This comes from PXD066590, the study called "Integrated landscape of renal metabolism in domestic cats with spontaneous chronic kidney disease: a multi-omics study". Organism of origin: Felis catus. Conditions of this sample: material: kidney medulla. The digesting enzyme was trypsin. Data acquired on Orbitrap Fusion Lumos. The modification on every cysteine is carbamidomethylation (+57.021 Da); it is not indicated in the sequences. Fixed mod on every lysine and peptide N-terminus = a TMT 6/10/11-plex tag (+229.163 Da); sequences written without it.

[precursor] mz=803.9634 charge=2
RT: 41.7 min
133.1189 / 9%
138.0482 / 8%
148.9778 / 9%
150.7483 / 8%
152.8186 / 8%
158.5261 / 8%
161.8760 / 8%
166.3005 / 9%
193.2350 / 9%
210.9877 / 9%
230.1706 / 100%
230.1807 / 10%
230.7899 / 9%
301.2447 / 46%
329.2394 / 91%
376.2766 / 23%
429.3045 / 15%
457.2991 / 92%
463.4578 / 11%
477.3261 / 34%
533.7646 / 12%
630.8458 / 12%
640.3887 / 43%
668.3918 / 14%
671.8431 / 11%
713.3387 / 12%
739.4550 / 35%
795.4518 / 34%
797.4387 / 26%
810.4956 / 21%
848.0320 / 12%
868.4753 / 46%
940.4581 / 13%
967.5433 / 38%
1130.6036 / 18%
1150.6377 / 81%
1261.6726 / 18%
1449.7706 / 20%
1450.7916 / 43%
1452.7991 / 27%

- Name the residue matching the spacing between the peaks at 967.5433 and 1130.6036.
  For a gap of 163.0603, the match is tyrosine (Y), with residue mass 163.0633.

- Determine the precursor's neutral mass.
  From (m/z − 1.00728) × 2 we get 1605.912 Da.

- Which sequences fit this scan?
  VQPNEAVYTK
Posterior probability: 99%
Alternative assignments: none

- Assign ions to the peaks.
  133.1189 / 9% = n/a
138.0482 / 8% = n/a
148.9778 / 9% = n/a
150.7483 / 8% = n/a
152.8186 / 8% = n/a
158.5261 / 8% = n/a
161.8760 / 8% = n/a
166.3005 / 9% = n/a
193.2350 / 9% = n/a
210.9877 / 9% = n/a
230.1706 / 100% = cleaved tag
230.1807 / 10% = n/a
230.7899 / 9% = n/a
301.2447 / 46% = a1
329.2394 / 91% = b1
376.2766 / 23% = y1
429.3045 / 15% = a2
457.2991 / 92% = b2
463.4578 / 11% = n/a
477.3261 / 34% = y2
533.7646 / 12% = n/a
630.8458 / 12% = y9-H2O++
640.3887 / 43% = y3
668.3918 / 14% = b4
671.8431 / 11% = n/a
713.3387 / 12% = n/a
739.4550 / 35% = y4
795.4518 / 34% = prec-NH3++
797.4387 / 26% = b5
810.4956 / 21% = y5
848.0320 / 12% = n/a
868.4753 / 46% = b6
940.4581 / 13% = n/a
967.5433 / 38% = b7
1130.6036 / 18% = b8
1150.6377 / 81% = y8
1261.6726 / 18% = y9-NH3
1449.7706 / 20% = n/a
1450.7916 / 43% = n/a
1452.7991 / 27% = n/a

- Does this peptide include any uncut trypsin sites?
  Zero missed sites.

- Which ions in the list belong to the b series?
  b1, b2, b4, b5, b6, b7 and b8.